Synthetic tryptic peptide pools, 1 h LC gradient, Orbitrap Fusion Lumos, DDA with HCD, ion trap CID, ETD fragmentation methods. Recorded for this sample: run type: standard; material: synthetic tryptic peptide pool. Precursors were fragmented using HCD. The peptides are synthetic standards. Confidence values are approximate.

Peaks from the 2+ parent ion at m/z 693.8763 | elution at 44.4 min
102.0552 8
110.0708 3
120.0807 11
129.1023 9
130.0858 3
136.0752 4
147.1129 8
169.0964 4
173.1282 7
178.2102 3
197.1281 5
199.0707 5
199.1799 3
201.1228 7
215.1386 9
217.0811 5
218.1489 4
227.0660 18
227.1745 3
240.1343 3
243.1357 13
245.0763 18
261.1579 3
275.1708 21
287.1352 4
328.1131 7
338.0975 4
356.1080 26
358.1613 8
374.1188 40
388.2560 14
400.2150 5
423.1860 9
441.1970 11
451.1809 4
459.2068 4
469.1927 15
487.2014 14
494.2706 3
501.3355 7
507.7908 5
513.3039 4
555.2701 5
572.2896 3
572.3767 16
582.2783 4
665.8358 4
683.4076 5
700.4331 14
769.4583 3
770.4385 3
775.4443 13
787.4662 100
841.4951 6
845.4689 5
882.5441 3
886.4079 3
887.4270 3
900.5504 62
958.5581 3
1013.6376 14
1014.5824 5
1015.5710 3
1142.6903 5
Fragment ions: 147.1129 y1, 218.1489 y2, 275.1708 y3, 388.2560 y4, 501.3355 y5, 572.3767 y6, 700.4331 y7, 787.4662 y8, 900.5504 y9, 1013.6376 y10, 1142.6903 y11, 245.0763 b2, 374.1188 b3, 487.2014 b4, 886.4079 b8, 129.1023 y1-H2O, 130.0858 y1-NH3, 201.1228 y2-NH3, 683.4076 y7-NH3, 769.4583 y8-H2O, 770.4385 y8-NH3, 882.5441 y9-H2O, 227.0660 b2-H2O, 356.1080 b3-H2O, 469.1927 b4-H2O, 582.2783 b5-H2O, 102.0552 a1, 217.0811 a2, 459.2068 a4, 199.1799 int(LL-CO), 215.1386 int(EL-CO), 227.1745 int(LL), 243.1357 int(EL), 287.1352 int(SQA), 358.1613 int(DEL), 400.2150 int(LSQA)
Leading candidate: EDELLSQALLGAK
Certainty: 99%
Other contenders: none close
Mods: none; Monoisotopic mass: 1385.7402 Da; Share of listed intensity explained: 77%; Neutral mass: 1385.738 Da; Cleavage: one end was not made by the enzyme; Stretches of unproven order: E1-D2